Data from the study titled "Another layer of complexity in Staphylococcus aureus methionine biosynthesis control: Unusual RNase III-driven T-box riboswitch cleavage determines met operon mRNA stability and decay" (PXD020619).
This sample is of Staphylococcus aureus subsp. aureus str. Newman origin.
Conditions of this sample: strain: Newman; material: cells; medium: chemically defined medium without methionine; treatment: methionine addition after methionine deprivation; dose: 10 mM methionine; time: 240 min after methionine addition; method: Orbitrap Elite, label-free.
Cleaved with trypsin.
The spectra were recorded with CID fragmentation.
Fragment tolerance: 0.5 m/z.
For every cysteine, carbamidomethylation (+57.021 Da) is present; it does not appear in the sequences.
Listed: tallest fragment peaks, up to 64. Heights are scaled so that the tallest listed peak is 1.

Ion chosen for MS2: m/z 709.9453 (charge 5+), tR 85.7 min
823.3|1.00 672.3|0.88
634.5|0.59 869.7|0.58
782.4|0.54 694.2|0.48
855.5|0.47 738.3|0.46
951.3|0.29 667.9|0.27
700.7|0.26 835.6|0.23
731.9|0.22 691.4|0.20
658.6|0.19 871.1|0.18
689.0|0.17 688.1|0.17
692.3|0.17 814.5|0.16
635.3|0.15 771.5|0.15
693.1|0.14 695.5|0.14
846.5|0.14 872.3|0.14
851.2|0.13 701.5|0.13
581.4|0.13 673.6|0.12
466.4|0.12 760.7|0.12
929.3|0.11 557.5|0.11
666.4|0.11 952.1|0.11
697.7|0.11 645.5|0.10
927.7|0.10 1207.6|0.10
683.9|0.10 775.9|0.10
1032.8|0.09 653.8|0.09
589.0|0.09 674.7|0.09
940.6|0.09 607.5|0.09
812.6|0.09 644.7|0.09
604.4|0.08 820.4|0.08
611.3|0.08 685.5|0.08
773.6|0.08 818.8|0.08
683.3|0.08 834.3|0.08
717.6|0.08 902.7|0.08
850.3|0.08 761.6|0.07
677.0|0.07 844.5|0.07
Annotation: 771.5 (y14^2) | 835.6 (y16^2 +GA) | 557.5 (y16^3) | 871.1 (y17^2 +A) | 951.3 (y18^2 +C) | 634.5 (y18^3) | 738.3 (y21^3 +VVI) | 611.3 (b11^2) | 667.9 (b12^2 +L) | 717.6 (b13^2 +V) | 823.3 (b15^2 +VI) | 672.3 (y19^3 or y12^2)
Candidates, best first:
1. AGEYSDCHDADLVVICAGAAQKPGETRLDLVSK (confidence 90%)
Formula: C149H241N43O53S2
Precursor error: -0.7 ppm
Intensity explained: 36%
Source protein: L-lactate dehydrogenase 1 (ldh1, A6QDL6)
Position in protein: 66-98
Species: Staphylococcus aureus
Neutral mass: 3544.690 Da
Order not shown by the fragments: A1-D11, V14-I15, G18-A19, A20-K33